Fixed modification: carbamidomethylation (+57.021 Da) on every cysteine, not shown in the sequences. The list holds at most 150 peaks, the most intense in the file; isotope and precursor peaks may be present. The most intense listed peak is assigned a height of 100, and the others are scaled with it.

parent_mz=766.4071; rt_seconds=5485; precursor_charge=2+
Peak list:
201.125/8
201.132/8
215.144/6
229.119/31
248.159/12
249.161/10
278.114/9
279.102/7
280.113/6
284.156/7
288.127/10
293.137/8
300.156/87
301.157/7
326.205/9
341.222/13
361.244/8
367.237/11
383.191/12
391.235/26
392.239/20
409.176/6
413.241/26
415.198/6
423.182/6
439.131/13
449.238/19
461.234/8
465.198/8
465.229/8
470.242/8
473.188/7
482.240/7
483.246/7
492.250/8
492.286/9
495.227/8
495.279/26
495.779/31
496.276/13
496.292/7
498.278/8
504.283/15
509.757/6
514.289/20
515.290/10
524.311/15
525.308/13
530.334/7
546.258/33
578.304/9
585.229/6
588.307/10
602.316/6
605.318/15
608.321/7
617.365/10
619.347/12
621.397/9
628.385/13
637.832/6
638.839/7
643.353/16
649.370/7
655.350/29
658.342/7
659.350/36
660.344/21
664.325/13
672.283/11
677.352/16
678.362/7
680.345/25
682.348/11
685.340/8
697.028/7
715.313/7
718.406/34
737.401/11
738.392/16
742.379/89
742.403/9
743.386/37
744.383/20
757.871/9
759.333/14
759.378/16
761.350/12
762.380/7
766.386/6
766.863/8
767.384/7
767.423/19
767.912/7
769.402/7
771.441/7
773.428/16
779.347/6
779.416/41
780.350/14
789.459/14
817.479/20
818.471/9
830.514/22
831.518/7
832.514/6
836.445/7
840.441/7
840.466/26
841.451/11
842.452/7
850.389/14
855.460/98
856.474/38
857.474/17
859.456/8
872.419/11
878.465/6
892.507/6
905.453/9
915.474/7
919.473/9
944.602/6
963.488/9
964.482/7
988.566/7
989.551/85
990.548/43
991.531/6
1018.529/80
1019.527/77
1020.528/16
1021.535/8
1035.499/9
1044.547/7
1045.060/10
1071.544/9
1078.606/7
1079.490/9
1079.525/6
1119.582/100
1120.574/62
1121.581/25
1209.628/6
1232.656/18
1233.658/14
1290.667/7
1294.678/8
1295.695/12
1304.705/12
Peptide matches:
  DLALTYISMYITK - 0.99
Modified residues: none; Theoretical neutral mass: 1530.8004 Da; Error: -0.5 ppm; Explained intensity: 38%; Backbone bonds with an ion: 10 of 12; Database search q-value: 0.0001; Order not fixed by the main ion series: D1-L2, T12-K13
Peak identities: y2 = 248.159, y3 = 361.244, y4 = 524.311, y5 = 655.350, y6 = 742.379, y7 = 855.460, y8 = 1018.529, y9 = 1119.582, y10 = 1232.656, b2 = 229.119, b3 = 300.156, b4 = 413.241, b5 = 514.289, b6 = 677.352, y10-NH3^2 = 608.321, y11-H2O^2 = 643.353, b6-H2O = 659.350, b8-H2O = 859.456, a2 = 201.125, int. ALTY = 449.238, int. YISM = 495.227, b3 13C = 301.157, b5 13C = 515.290, b6 13C = 678.362, y6 13C = 743.386, y6 13C2 = 744.383, y8 13C = 1019.527, y8 13C2 = 1020.528, y8 13C3 = 1021.535, y10 13C = 1233.658

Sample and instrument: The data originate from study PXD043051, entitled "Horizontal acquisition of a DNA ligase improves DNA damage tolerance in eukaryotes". Sample source (organism): Adineta vaga. Conditions of this sample: material: whole animal soluble protein extract. Cleaved with trypsin. Tandem mass spectra were obtained on timsTOF Pro.